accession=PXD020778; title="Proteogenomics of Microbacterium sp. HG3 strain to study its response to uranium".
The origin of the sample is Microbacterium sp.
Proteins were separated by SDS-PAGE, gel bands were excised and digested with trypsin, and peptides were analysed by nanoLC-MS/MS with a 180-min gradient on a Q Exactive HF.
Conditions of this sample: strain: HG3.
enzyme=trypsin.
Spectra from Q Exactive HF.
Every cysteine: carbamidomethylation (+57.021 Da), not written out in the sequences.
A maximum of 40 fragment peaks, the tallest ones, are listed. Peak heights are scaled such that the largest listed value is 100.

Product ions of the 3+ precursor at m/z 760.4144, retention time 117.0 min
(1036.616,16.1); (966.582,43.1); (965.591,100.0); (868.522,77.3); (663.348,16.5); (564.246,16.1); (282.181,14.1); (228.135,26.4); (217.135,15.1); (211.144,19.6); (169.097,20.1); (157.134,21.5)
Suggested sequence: LNIGNPAPFGFDAPPAIVEALR, 60%; or something else, 40%
Peak identities: 868.522 y8 | 965.591 y9 | 1036.616 y10 | 228.135 b2 | 663.348 b7-NH3 | 169.097 int PA | 282.181 int PAI | 564.246 int PFGFD